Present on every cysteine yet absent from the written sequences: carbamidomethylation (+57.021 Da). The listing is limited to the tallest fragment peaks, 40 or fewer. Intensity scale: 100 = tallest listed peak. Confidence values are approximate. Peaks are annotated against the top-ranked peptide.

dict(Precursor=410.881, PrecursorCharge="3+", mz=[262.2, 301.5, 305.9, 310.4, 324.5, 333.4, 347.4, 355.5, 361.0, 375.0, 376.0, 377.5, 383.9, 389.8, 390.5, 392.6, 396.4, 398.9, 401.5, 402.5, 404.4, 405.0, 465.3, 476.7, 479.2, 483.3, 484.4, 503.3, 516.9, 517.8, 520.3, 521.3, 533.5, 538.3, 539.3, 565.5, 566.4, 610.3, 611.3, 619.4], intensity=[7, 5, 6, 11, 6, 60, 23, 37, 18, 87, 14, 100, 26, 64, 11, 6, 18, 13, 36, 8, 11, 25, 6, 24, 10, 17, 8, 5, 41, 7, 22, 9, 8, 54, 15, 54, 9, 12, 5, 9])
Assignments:
262.2	y2 +SR
538.3	y4 +YI
516.9	y8(2+)
565.5	y9(2+) +P
377.5	y9(3+)
483.3	b4
347.4	b6(2+) +PI
465.3	b4-18
375.0	y6(2+) or y3
405.0	precursor-18(3+)
539.3	y4+i
Candidate: TPM[+15.9949]HPIYISR
Assignment confidence: 99%
Competing matches: none found
Formula: C55H87N15O15S | Monoisotopic mass: 1229.6227 Da | Cleavages seen: 5 of 9 | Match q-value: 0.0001 | Order not shown by the fragments: M3-H4, P5-I6, Y7-I8, S9-R10

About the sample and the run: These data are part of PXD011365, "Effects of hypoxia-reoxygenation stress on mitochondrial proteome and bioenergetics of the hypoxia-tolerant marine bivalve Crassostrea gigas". The biological material was derived from Magallana gigas. Sample conditions: material: gill mitochondria; extract: phosphoprotein-enriched mitochondrial proteins. The peptides result from digestion with trypsin. Expect fragment mass errors of up to 0.5 m/z.